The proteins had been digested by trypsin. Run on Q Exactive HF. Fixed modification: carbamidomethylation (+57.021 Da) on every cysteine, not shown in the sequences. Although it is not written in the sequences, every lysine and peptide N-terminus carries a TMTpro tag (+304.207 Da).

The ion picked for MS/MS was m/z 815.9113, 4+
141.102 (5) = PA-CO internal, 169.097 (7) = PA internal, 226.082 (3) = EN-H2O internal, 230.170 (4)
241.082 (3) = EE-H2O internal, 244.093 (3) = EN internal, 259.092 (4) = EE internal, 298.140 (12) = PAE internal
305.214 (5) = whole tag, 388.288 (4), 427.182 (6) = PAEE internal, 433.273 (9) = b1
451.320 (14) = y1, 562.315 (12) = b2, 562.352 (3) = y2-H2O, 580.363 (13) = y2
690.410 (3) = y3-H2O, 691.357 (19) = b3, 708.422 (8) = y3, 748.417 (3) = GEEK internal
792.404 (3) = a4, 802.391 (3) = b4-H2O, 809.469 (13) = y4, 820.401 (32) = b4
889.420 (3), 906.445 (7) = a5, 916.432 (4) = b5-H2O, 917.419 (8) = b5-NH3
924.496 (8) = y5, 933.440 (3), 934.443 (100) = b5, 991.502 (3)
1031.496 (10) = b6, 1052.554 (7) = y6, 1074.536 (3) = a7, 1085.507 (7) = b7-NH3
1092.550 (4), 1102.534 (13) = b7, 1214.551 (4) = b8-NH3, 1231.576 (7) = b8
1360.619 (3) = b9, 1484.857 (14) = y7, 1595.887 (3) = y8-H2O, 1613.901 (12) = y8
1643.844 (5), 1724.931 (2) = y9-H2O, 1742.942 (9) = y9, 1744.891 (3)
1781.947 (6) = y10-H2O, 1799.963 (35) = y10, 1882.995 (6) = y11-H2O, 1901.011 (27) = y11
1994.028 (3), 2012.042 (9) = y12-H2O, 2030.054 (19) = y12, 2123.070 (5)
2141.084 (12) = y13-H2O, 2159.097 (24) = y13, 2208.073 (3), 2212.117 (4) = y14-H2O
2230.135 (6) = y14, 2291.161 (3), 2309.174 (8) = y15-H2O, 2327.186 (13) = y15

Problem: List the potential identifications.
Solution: QEEENPAEETGEEKQDTQEK (confidence 99%)